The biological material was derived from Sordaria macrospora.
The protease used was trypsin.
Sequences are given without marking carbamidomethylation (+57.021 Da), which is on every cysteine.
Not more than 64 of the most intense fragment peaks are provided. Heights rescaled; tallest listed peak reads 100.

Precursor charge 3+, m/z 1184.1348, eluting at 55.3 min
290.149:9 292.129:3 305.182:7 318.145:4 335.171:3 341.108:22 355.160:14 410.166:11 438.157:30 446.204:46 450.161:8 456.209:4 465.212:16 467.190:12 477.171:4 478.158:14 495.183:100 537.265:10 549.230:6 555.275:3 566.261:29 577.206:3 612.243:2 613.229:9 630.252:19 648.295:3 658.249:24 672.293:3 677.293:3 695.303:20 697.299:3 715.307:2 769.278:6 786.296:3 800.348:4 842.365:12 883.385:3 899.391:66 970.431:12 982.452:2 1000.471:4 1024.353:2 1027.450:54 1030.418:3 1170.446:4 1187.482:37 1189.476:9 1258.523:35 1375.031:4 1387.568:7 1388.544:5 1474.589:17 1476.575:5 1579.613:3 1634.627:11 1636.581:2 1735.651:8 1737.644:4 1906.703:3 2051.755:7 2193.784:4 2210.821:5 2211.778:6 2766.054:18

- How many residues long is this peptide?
  A total of 33 residues.

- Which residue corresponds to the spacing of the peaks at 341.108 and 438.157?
  The two peaks differ by 97.049; this matches proline (P), residue mass 97.053.

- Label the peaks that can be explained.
  292.13 is YQ internal | 305.18 is y3 | 318.15 is PGY internal | 341.11 is b3 | 355.16 is QPE internal | 410.17 is a4 | 438.16 is b4 | 446.20 is PGYQ internal | 456.21 is PEQT internal | 465.21 is y4 | 467.19 is a5 | 477.17 is b5-18 | 478.16 is b5-17 | 495.18 is b5 | 549.23 is y5-17 | 555.28 is PEQTV internal | 566.26 is y5 | 630.25 is a6 | 658.25 is b6 | 677.29 is y6-18 | 695.30 is y6 | 715.31 is PEQTVC internal | 769.28 is b7-17 | 786.30 is b7 | 842.37 is y7 | 899.39 is y8 | 970.43 is y9 | 1027.45 is y10 | 1170.45 is y11-17 | 1187.48 is y11 | 1258.52 is y12 | 1387.57 is y13 | 1474.59 is y14 | 1634.63 is y15 | 1735.65 is y16 | 2193.78 is y21-17 | 2210.82 is y21

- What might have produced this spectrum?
  [Gln->pyro-Glu]-QDNPGYQPEQTVCGSGNTCSEACGAGFETCASK [0.99]